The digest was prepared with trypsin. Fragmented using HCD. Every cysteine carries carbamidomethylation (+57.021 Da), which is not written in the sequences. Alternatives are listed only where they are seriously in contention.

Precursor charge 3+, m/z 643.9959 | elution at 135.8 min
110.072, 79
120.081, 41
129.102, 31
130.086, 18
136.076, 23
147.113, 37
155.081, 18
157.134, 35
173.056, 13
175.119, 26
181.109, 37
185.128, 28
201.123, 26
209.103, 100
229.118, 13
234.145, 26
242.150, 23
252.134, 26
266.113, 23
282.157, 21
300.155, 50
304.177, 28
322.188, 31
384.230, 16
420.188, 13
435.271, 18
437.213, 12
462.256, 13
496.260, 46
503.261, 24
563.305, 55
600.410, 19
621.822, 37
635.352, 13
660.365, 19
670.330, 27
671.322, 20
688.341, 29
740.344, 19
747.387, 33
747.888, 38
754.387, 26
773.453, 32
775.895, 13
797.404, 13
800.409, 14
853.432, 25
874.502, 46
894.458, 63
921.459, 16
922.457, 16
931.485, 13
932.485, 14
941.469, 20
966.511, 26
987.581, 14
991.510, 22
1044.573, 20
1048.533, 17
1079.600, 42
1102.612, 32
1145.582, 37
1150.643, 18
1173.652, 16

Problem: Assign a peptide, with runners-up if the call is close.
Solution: {"QGPPGPPGPPGPPSFPGPHR": 0.99}

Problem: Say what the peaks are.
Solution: 175.119 = y1+, 563.305 = y5+, 282.157 = y5++, 797.404 = y7+, 894.458 = y8+, 991.510 = y9+, 496.260 = y9++, 1048.533 = y10+, 1145.582 = y11+, 621.822 = y12++, 747.387 = y15++, 775.895 = y16++, 437.213 = b5+, 688.341 = b8+, 266.113 = b3-NH3+, 420.188 = b5-NH3+, 670.330 = b8-H2O+, 671.322 = b8-NH3+, 921.459 = b11-H2O+, 252.134 = internal-GPP, 503.261 = internal-PPGPPG, 110.072 = immonium H, 120.081 = immonium F, 747.888 = y15++ M+1, 922.457 = b11-H2O+ M+1

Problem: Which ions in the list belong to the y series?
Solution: y1, y5, y7, y8, y9, y10, y11, y12, y15 and y16.

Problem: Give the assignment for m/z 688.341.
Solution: At m/z 688.341: b8+, corresponding to the first 8 residues (QGPPGPPG), charge 1+.